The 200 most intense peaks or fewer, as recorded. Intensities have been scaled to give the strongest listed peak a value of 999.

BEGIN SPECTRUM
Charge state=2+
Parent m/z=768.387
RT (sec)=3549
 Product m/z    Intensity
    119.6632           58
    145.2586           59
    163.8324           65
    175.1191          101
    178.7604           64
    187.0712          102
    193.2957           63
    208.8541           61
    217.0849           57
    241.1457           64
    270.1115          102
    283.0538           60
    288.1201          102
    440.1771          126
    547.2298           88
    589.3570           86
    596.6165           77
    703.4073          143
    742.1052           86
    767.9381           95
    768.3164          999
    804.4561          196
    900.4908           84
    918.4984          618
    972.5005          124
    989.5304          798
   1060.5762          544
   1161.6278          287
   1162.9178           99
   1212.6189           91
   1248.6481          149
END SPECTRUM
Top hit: ADTSTAANTNSTILR, 0.99
Calculated mass: 1534.7587 Da
Intensity explained: 62%
Source protein: Magnesium transporter MRS2, mitochondrial (MRS2, Q01926)
Location: 33-47
Species: Saccharomyces cerevisiae
Precursor neutral mass: 1534.759 Da
Order not shown by the fragments: A1-D2, S11-L14
What each peak is: 175.1191 y1 +R, 589.3570 y5, 703.4073 y6 +N, 804.4561 y7 +T, 918.4984 y8 +N, 989.5304 y9 +A, 1060.5762 y10 +A, 1161.6278 y11 +T, 1248.6481 y12 +S, 187.0712 b2 +AD, 288.1201 b3 +T, 547.2298 b6 +STA, 900.4908 y8-H2O, 972.5005 y9-NH3, 270.1115 b3-H2O

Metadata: The sample was sourced from Saccharomyces cerevisiae. Sample details: material: mitochondria. Protease: trypsin. Note that the instrument was Orbitrap Exploris 480.